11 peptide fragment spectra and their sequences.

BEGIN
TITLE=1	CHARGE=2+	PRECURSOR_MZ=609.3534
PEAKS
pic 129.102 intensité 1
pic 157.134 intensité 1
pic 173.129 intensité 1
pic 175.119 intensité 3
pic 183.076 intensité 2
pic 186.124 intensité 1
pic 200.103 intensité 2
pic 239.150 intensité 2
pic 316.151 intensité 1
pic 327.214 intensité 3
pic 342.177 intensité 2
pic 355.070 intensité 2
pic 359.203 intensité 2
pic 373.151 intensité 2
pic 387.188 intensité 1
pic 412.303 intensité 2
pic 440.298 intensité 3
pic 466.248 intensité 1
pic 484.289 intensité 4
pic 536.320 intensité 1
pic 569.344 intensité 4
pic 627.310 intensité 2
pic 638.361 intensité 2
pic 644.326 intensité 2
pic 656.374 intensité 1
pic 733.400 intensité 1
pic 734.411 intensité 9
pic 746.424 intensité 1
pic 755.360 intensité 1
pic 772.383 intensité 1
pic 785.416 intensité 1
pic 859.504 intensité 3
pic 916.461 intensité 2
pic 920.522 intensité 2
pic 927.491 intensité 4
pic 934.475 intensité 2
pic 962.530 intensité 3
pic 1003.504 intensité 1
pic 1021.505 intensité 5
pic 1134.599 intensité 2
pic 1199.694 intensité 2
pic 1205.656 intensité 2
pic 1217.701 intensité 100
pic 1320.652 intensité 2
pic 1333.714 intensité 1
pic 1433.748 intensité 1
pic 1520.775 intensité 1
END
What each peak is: 175.12: y1+ +R; 359.20: y3+ +PS; 734.41: y6+ +YVI; 962.53: y8+ +LD; 484.29: b4+; 746.42: b6+ +YV; 859.50: b7+ +I; 342.18: y3-NH3+; 239.15: b2-NH3+; 1217.70: prec+
ID: VRLDYVIPSR
Reliability: 90%
Next best: -
Observed mass: 1216.692 Da

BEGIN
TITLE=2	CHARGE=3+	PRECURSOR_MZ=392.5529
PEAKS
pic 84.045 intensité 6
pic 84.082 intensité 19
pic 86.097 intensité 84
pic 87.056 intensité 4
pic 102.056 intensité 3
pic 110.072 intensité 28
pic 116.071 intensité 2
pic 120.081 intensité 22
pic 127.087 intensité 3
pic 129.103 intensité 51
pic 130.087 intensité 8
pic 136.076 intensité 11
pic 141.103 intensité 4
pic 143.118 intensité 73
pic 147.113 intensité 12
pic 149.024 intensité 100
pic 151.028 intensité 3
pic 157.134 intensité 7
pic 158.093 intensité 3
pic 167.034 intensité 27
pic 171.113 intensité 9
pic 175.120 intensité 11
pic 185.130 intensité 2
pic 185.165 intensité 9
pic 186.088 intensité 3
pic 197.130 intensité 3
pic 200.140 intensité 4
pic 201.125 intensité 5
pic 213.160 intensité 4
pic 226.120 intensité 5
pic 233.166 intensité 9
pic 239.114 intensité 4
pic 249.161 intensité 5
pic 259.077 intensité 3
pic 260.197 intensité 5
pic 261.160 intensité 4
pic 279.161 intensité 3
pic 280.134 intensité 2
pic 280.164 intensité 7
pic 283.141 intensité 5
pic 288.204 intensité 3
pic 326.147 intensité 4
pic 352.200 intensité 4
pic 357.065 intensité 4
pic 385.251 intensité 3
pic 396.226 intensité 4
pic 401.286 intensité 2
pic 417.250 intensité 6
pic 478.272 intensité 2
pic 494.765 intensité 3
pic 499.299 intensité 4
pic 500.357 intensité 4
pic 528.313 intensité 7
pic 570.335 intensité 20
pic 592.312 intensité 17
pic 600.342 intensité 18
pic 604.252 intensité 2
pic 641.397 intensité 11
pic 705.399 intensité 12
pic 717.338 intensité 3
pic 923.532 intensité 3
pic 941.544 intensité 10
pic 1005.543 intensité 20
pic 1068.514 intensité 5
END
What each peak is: 147.11: y1+ +K; 260.20: y2+ +L; 478.27: y4+ +AM[+15.9949]; 592.31: y5+ +N; 705.40: y6+ +I; 417.25: y7++ +K; 1005.54: y9+ +GD; 171.11: b2+ +GI; 129.10: y1-H2O+; 130.09: y1-NH3+; 528.31: y5-CH4SO+; 641.40: y6-CH4SO+; 385.25: y7-CH4SO++; 941.54: y9-CH4SO+; 494.77: y9-NH3++; 143.12: a2+; 200.14: a3+; 84.08: immonium K-NH3; 86.10: immonium L/I; 87.06: immonium N
ID: GIGDKINAM[+15.9949]LK
Reliability: 99%
Next best: -
Observed mass: 1174.637 Da

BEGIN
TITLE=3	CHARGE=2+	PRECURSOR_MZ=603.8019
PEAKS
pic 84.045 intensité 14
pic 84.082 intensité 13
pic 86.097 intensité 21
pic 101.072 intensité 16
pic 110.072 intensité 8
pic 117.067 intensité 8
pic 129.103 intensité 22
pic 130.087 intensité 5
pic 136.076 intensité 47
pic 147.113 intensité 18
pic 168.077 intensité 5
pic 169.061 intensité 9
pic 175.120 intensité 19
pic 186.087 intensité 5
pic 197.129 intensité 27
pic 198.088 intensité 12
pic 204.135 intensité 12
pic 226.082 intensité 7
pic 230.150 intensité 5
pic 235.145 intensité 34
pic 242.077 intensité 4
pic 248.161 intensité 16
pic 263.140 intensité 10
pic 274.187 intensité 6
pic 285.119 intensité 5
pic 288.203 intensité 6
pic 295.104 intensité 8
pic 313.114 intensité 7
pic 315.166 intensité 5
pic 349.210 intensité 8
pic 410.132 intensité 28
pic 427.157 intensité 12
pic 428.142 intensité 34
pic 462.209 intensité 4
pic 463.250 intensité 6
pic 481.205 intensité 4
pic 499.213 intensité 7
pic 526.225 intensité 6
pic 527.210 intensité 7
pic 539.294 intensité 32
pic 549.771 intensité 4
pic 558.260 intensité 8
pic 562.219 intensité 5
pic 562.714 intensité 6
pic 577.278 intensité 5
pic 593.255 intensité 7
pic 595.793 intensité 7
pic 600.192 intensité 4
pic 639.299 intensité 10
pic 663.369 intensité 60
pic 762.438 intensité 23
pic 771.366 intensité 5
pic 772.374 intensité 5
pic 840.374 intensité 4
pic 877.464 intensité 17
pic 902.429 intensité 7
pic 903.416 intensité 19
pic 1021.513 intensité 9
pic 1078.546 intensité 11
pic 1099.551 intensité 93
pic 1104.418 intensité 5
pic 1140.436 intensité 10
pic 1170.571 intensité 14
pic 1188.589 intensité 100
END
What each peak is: 147.11: y1+ +K; 248.16: y2+ +T; 349.21: y3+ +T; 463.25: y4+ +N; 663.37: y6+ +LS; 762.44: y7+ +V; 877.46: y8+ +D; 1021.51: y10+ +GS; 1078.55: y11+ +G; 186.09: b2+ +QG; 129.10: y1-H2O+; 130.09: y1-NH3+; 230.15: y2-H2O+; 168.08: b2-H2O+; 169.06: b2-NH3+; 226.08: b3-NH3+; 313.11: b4-NH3+; 427.16: b5-H2O+; 428.14: b5-NH3+; 526.23: b6-H2O+; 527.21: b6-NH3+; 101.07: a1+; 315.17: internal LSN; 84.05: immonium Q-NH3; 84.08: immonium K-NH3; 86.10: immonium L/I
ID: QGGSDVLSNTTK
Reliability: 99%
Next best: -
Observed mass: 1205.589 Da

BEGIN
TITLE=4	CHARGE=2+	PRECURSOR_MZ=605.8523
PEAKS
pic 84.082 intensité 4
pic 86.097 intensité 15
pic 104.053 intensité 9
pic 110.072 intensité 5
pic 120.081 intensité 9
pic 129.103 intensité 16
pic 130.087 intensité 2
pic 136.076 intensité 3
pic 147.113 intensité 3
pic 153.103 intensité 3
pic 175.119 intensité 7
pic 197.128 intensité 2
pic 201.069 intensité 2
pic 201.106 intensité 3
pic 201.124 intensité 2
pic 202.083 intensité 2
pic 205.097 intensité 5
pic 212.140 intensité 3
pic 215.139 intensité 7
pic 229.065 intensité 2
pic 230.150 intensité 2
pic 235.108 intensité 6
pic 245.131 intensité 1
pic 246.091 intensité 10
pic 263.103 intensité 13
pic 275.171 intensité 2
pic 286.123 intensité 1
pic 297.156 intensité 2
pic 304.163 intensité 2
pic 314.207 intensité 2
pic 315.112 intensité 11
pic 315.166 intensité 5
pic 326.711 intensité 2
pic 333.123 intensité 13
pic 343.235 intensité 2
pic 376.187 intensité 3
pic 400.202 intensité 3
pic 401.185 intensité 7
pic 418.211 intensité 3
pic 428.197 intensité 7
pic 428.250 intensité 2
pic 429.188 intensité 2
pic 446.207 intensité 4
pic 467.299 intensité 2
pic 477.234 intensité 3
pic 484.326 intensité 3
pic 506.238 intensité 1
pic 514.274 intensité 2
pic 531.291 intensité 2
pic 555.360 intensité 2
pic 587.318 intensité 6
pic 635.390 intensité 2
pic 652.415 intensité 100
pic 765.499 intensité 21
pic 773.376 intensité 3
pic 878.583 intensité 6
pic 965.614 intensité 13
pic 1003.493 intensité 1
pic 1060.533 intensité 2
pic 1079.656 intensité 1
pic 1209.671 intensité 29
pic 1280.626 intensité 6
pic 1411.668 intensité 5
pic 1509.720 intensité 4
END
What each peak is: 175.12: y1+ +R; 484.33: y4+ +PVL; 555.36: y5+ +A; 652.42: y6+ +P; 326.71: y6++; 765.50: y7+ +L; 878.58: y8+ +L; 965.61: y9+ +S; 1079.66: y10+ +N; 246.09: b2+ +MN; 333.12: b3+ +S; 446.21: b4+ +L; 467.30: y4-NH3+; 635.39: y6-NH3+; 229.07: b2-NH3+; 315.11: b3-H2O+; 428.20: b4-H2O+; 418.21: a4+; 197.13: internal PV; 201.12: internal SL; 202.08: internal NS; 297.16: internal NSL-H2O; 314.21: internal SLL; 315.17: internal NSL; 428.25: internal NSLL; 86.10: immonium L/I; 104.05: immonium M
ID: MNSLLPAPVLR
Reliability: 99%
Next best: -
Observed mass: 1209.690 Da

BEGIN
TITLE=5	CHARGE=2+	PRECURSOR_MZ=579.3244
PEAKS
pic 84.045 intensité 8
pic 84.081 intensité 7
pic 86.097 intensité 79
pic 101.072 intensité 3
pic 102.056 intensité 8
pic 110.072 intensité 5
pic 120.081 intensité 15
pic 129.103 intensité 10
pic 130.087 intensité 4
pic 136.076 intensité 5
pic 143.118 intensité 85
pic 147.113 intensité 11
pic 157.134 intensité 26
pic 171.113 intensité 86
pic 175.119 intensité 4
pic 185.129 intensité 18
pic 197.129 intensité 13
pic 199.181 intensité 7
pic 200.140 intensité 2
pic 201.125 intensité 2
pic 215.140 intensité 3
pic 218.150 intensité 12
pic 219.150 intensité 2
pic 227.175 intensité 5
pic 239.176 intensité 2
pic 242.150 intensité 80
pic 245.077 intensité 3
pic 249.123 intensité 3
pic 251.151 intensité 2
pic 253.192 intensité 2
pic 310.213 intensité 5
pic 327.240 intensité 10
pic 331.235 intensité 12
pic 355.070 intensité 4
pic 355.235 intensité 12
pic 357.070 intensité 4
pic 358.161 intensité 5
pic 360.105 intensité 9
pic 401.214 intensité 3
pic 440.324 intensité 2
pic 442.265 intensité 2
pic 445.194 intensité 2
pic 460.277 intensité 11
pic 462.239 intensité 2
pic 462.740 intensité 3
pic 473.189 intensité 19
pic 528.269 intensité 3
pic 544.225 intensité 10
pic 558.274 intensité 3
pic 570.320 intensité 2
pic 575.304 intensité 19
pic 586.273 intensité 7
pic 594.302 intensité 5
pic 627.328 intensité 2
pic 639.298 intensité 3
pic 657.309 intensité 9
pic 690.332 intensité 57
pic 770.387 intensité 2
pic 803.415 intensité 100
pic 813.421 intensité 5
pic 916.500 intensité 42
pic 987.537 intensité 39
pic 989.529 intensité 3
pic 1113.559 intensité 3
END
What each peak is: 147.11: y1+ +K; 218.15: y2+ +A; 331.24: y3+ +L; 460.28: y4+ +E; 575.30: y5+ +D; 690.33: y6+ +D; 803.42: y7+ +L; 916.50: y8+ +L; 987.54: y9+ +A; 171.11: b2+ +GL; 242.15: b3+ +A; 355.24: b4+ +L; 129.10: y1-H2O+; 130.09: y1-NH3+; 200.14: y2-H2O+; 201.13: y2-NH3+; 442.27: y4-H2O+; 558.27: y5-NH3+; 143.12: a2+; 327.24: a4+; 570.32: prec-H2O++; 157.13: internal LA-CO; 185.13: internal LA; 199.18: internal LL-CO; 227.18: internal LL; 245.08: internal DE; 358.16: internal DEL; 360.11: internal DDE; 473.19: internal LDDE; 84.05: immonium E-H2O; 84.08: immonium K-NH3; 86.10: immonium L/I; 102.06: immonium E
ID: GLALLDDELAK
Reliability: 99%
Next best: -
Protein match: Alanine--tRNA ligase (alaS, A0A7H8UDQ4)
Species: Enterobacter cloacae
Observed mass: 1156.634 Da

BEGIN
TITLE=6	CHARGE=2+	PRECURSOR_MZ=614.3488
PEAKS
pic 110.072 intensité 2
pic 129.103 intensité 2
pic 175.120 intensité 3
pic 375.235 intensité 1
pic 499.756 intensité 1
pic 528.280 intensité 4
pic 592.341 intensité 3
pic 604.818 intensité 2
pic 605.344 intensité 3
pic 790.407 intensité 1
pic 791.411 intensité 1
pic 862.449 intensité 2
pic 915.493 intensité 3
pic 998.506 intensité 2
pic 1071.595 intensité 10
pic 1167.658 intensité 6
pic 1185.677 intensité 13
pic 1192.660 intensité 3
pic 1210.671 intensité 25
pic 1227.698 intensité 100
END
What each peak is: 175.12: y1+ +R; 375.24: y3+ +SL; 915.49: y9+; 1071.60: y10+ +R; 605.34: prec-H2O++; 1227.70: prec+
ID: RRPTGGVESLR
Reliability: 90%
Next best: -
Observed mass: 1226.683 Da

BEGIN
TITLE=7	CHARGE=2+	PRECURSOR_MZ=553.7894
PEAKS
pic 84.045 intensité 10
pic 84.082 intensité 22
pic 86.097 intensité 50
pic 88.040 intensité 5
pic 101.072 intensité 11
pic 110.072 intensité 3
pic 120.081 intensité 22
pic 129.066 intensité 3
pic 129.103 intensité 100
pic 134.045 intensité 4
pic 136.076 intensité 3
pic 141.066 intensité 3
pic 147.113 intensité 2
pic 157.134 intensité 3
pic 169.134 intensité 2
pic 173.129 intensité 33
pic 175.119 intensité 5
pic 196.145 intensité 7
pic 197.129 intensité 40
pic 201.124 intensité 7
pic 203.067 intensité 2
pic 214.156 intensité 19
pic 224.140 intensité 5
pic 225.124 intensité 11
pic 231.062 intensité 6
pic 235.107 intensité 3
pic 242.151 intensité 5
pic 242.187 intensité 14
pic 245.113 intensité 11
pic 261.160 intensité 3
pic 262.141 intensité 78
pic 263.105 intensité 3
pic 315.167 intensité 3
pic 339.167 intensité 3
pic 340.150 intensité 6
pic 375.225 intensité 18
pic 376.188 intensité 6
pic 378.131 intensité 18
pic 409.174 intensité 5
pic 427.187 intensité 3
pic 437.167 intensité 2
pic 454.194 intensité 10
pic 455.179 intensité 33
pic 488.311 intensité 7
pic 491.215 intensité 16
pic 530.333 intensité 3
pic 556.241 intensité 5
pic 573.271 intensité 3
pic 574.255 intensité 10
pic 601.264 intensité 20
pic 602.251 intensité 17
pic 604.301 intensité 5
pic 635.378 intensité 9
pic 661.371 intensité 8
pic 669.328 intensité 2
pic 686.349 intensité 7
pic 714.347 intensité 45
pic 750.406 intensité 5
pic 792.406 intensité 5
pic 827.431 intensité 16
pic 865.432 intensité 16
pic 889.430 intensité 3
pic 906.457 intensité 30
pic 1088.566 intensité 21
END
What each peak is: 134.05: y1+ +D; 262.14: y2+ +K; 375.23: y3+ +I; 488.31: y4+ +L; 635.38: y5+ +F; 750.41: y6+ +D; 865.43: y7+ +D; 242.15: b2+ +QL; 245.11: y2-NH3+; 224.14: b2-H2O+; 225.12: b2-NH3+; 339.17: b3-H2O+; 340.15: b3-NH3+; 454.19: b4-H2O+; 455.18: b4-NH3+; 601.26: b5-H2O+; 602.25: b5-NH3+; 714.35: b6-H2O+; 827.43: b7-H2O+; 101.07: a1+; 214.16: a2+; 203.07: internal DD-CO; 231.06: internal DD; 235.11: internal DF-CO; 242.19: internal IK; 261.16: internal FL; 263.11: internal DF; 376.19: internal DFL; 378.13: internal DDF; 491.22: internal LDDF; 84.05: immonium Q-NH3; 84.08: immonium K-NH3; 86.10: immonium L/I; 88.04: immonium D; 120.08: immonium F
ID: QLDDFLIKD
Reliability: 99%
Next best: -
Protein match: DNA-binding protein (hns, A0A144I9W2)
Species: Enterobacter cloacae
Observed mass: 1105.564 Da

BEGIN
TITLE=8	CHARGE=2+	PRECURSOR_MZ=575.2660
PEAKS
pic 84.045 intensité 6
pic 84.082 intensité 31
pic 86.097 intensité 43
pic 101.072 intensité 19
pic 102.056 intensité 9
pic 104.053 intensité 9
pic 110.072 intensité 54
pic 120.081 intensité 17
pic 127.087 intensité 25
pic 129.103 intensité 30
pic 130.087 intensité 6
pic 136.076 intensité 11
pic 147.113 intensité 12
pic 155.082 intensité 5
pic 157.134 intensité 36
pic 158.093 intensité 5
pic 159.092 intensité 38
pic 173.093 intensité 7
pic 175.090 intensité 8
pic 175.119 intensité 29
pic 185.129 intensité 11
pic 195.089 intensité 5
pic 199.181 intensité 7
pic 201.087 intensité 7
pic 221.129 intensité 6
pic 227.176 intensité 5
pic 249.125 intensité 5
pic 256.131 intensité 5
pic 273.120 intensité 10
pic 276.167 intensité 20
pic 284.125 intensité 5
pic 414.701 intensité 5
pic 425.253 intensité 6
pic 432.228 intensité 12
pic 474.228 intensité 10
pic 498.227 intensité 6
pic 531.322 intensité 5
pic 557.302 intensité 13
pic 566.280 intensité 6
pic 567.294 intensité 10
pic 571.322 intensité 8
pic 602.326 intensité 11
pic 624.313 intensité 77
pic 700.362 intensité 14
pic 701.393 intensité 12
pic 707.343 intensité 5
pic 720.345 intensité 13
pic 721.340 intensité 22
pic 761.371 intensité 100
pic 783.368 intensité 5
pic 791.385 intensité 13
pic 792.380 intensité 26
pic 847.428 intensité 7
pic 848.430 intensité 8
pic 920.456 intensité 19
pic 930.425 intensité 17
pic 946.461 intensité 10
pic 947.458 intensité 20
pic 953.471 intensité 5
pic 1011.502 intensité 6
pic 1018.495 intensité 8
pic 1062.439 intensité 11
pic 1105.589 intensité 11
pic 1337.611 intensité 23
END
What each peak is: 175.12: y1+ +R; 567.29: y5+; 624.31: y6+ +G; 761.37: y7+ +H; 947.46: y8+ +W; 474.23: y8++; 1018.50: y9+ +A; 158.09: y1-NH3+; 930.43: y8-NH3+; 175.09: a2+; 104.05: immonium M; 110.07: immonium H; 136.08: immonium Y; 159.09: immonium W
ID: MAWHGAGTYR
Reliability: 99%
Next best: -
Observed mass: 1148.517 Da

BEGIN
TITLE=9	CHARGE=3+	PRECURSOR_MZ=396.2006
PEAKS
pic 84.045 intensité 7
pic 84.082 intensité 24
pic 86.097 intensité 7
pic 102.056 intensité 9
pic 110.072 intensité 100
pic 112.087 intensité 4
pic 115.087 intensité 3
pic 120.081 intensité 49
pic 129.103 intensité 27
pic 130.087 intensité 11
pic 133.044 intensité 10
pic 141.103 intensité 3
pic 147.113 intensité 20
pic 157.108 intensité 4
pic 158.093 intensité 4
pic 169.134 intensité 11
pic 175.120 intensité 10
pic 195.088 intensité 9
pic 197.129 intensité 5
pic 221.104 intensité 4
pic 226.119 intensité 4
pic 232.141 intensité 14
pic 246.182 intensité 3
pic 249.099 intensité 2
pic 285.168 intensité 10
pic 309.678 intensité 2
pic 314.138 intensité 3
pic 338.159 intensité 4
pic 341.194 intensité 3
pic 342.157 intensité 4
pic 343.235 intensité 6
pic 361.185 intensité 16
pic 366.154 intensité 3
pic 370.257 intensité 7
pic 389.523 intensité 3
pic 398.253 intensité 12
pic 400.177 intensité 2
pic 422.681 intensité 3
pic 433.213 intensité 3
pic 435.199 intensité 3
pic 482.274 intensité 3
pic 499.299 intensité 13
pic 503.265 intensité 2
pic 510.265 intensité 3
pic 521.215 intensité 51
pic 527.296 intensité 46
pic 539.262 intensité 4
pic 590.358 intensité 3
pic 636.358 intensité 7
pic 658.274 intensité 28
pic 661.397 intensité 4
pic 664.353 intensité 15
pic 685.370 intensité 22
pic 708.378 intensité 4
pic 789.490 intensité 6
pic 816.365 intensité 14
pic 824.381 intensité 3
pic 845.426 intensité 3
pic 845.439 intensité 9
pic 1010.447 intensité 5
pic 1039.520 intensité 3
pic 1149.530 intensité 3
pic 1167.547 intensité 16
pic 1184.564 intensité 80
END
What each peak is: 147.11: y1+ +K; 246.18: y2+ +V; 343.24: y3+ +P; 708.38: y7+; 845.44: y8+ +H; 1039.52: y10+ +GH; 342.16: b3+ +FGH; 422.68: b8++; 129.10: y1-H2O+; 130.09: y1-NH3+; 232.14: y4-NH3++; 366.15: internal HGGN; 84.08: immonium K-NH3; 110.07: immonium H; 120.08: immonium F
ID: FGHHGGNHPVK
Reliability: 99%
Next best: -
Observed mass: 1185.580 Da

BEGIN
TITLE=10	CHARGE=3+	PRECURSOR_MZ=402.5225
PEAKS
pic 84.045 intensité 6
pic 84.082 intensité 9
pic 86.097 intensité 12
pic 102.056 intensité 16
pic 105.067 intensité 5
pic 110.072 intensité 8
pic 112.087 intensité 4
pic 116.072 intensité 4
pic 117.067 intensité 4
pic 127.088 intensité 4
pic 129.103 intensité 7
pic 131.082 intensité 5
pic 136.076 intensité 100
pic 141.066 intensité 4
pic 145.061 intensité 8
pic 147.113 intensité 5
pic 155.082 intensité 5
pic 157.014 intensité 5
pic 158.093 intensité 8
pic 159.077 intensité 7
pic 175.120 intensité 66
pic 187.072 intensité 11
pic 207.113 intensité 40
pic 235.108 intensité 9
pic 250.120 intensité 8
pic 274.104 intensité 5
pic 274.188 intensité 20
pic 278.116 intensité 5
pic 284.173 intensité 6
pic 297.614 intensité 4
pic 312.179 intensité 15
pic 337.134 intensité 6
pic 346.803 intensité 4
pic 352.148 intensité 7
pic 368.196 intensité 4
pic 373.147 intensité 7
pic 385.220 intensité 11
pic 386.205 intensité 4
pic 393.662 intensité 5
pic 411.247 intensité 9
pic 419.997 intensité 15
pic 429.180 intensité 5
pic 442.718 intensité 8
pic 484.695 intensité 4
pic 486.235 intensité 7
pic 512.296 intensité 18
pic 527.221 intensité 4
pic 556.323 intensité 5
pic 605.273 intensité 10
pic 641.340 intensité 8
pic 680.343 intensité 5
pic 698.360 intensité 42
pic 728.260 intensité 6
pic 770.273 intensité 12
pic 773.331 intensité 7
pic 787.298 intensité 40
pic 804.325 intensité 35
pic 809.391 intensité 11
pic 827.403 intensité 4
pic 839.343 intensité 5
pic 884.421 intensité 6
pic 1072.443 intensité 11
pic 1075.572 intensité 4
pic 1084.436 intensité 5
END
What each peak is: 175.12: y1+ +R; 312.18: y2+ +H; 411.25: y3+ +V; 512.30: y4+ +T; 641.34: y5+ +E; 698.36: y6+ +G; 827.40: y7+ +E; 884.42: y8+ +G; 442.72: y8++; 486.24: y9++ +S; 235.11: b2+ +YA; 158.09: y1-NH3+; 680.34: y6-H2O+; 809.39: y7-H2O+; 207.11: a2+; 117.07: internal SG-CO; 131.08: internal AS-CO; 141.07: internal AS-H2O; 145.06: internal SG; 159.08: internal AS; 187.07: internal GE; 274.10: internal SGE; 84.05: immonium E-H2O; 102.06: immonium E; 110.07: immonium H; 112.09: immonium R-NH3; 136.08: immonium Y
ID: YASGEGETVHR
Reliability: 99%
Next best: -
Observed mass: 1204.546 Da

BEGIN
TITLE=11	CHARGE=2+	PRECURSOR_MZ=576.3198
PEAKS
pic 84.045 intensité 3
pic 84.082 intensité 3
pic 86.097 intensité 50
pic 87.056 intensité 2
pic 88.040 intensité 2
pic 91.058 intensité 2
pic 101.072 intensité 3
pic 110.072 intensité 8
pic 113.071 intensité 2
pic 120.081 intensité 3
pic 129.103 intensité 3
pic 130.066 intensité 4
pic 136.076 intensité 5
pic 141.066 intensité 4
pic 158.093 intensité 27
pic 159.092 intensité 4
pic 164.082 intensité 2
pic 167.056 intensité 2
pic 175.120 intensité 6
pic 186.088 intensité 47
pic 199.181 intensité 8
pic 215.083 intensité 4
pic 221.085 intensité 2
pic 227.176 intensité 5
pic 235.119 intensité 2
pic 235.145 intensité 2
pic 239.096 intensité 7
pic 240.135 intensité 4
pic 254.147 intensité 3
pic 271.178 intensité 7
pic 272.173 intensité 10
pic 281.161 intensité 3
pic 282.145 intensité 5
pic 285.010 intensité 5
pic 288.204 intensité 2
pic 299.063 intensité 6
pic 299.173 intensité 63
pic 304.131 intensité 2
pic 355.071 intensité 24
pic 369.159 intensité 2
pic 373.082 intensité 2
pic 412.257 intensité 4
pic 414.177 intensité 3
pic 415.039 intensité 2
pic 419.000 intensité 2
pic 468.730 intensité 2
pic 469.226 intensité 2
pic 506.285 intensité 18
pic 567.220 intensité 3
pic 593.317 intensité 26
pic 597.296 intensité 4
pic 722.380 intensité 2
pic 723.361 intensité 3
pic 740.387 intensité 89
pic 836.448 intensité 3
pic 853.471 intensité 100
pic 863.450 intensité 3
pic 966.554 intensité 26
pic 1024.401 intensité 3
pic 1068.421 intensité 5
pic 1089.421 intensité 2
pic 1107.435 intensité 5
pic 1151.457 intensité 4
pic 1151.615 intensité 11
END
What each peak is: 175.12: y1+ +R; 272.17: y2+ +P; 506.29: y4+ +PH; 593.32: y5+ +S; 740.39: y6+ +F; 853.47: y7+ +I; 966.55: y8+ +I; 186.09: b2+ +NA; 299.17: b3+ +I; 412.26: b4+ +I; 722.38: y6-H2O+; 723.36: y6-NH3+; 836.45: y7-NH3+; 281.16: b3-H2O+; 282.15: b3-NH3+; 863.45: b8-NH3+; 87.06: a1+; 158.09: a2+; 271.18: a3+; 199.18: internal II-CO; 227.18: internal II; 235.12: internal PH; 86.10: immonium L/I; 110.07: immonium H; 120.08: immonium F
ID: NAIIFSPHPR
Reliability: 99%
Next best: -
Observed mass: 1150.625 Da

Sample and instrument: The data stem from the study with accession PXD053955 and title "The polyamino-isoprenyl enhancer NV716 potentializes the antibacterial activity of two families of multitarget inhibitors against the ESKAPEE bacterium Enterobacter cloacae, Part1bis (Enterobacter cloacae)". This one is from Enterobacter cloacae. Proteins were proteolysed with trypsin. Instrument used: Q Exactive Plus. The peak lists were processed by MaxQuant, which moves fragments of known charge to their 1+ m/z.